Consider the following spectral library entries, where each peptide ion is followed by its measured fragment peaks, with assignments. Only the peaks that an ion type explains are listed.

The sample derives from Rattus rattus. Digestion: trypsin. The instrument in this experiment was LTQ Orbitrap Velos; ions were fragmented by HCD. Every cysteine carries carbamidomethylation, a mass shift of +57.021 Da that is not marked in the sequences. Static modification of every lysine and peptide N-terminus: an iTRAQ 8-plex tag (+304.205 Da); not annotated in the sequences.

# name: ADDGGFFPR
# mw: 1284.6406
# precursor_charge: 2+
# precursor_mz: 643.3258
112.087; 6 R-NH3 immonium
158.093; 8 y1-NH3
175.119; 21 y1
255.146; 62 y2-NH3
262.119; 6 internal GGF
272.173; 28 y2
305.210; 5 tag ion
348.253; 3 a1
376.248; 22 b1
377.147; 4 internal DGGF
402.215; 14 y3-NH3
419.242; 9 y3
491.275; 25 b2
566.304; 3 y4
606.303; 20 b3
623.333; 4 y5
663.327; 5 b4
680.354; 100 y6
720.345; 30 b5
777.368; 3 y7-H2O
778.361; 4 y7-NH3
795.381; 48 y7
839.419; 19 a6
867.414; 23 b6
893.384; 6 y8-NH3
910.407; 16 y8
986.488; 5 a7
1014.484; 5 b7
Confidence: very strong, 99%

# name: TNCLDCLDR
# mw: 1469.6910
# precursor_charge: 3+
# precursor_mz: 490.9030
112.087; 8 R-NH3 immonium
133.043; 62 C(cam) immonium
158.092; 17 y1-NH3
175.119; 100 y1
273.119; 19 y2-NH3
290.146; 22 y2
305.210; 21 tag ion
386.204; 9 y3-NH3
389.149; 18 internal CLD
403.230; 22 y3
406.257; 39 b1
502.289; 14 b2-H2O
520.300; 52 b2
546.235; 10 y4-NH3
563.261; 80 y4
652.336; 17 a3
660.276; 8 y5-H2O
661.265; 9 y5-NH3
678.288; 93 y5
680.339; 13 b3
791.371; 22 y6
Confidence: very strong, 99%

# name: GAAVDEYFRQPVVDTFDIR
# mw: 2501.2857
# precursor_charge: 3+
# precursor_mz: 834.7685
101.071; 1 Q immonium
112.087; 3 R-NH3 immonium
136.076; 7 Y immonium
157.108; 3 y1-H2O
158.093; 6 y1-NH3
169.134; 3 internal PV-CO
175.119; 35 y1
197.129; 3 internal PV
215.103; 2 internal VD
217.082; 2 internal DT
245.077; 3 internal DE
271.177; 10 y2-NH3
288.204; 100 y2
305.210; 1 tag ion
357.176; 1 internal AAVD
362.232; 12 b1
364.151; 3 internal DTF
386.205; 2 y3-NH3
405.275; 5 a2
408.141; 2 internal DEY
411.225; 2 internal PVVD
433.269; 10 b2
476.314; 2 a3
479.177; 2 internal DTFD
504.306; 11 b3
603.374; 3 b4
651.347; 11 y5
657.348; 2 b9²⁺
718.402; 8 b5
766.372; 1 y6
819.440; 1 b12²⁺
847.443; 5 b6
865.440; 2 y7
1010.504; 2 b7
1061.565; 5 y9
1172.601; 2 y10-NH3
Confidence: very strong, 99%

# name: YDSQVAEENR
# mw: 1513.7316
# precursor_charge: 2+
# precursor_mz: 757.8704
158.093; 11 y1-NH3
175.119; 41 y1
272.136; 25 y2-NH3
289.162; 56 y2
305.210; 20 tag ion
418.204; 24 y3
440.278; 16 a1
468.273; 29 b1
547.250; 9 y4
583.300; 50 b2
618.285; 31 y5
670.330; 8 b3
717.352; 17 y6
798.390; 32 b4
897.460; 13 b5
915.417; 9 y8-NH3
932.445; 100 y8
968.498; 8 b6
1047.470; 38 y9
Confidence: very strong, 99%

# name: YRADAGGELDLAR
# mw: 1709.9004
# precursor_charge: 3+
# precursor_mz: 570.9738
102.055; 10 E immonium
112.087; 13 R-NH3 immonium
136.076; 20 Y immonium
157.107; 5 y1-H2O
157.134; 7 internal LA-CO
158.093; 28 y1-NH3
159.077; 6 internal AD-CO
175.119; 100 y1
185.129; 8 internal LA
187.072; 14 internal AD
201.124; 8 internal LD-CO
229.115; 8 internal LD
229.132; 16 y2-NH3
244.093; 9 internal DAG
246.156; 14 y2
300.156; 5 internal GEL
305.210; 6 tag ion
312.691; 18 b2²⁺
315.129; 5 internal ADAG
342.214; 9 y3-NH3
359.241; 89 y3
405.723; 50 b4²⁺
440.277; 7 a1
457.240; 6 y4-NH3
468.273; 19 b1
469.752; 8 b6²⁺
474.268; 17 y4
498.262; 18 b7²⁺
562.784; 48 b8²⁺
587.352; 17 y5
607.348; 16 b2-NH3
619.327; 9 b9²⁺
676.839; 30 b10²⁺
678.383; 5 b3-NH3
773.414; 6 y7
793.411; 15 b4-NH3
810.439; 9 b4
830.437; 18 y8
901.473; 29 y9
995.517; 7 b7
1087.539; 7 y11
1096.565; 10 a8
1124.559; 12 b8
Confidence: very strong, 99%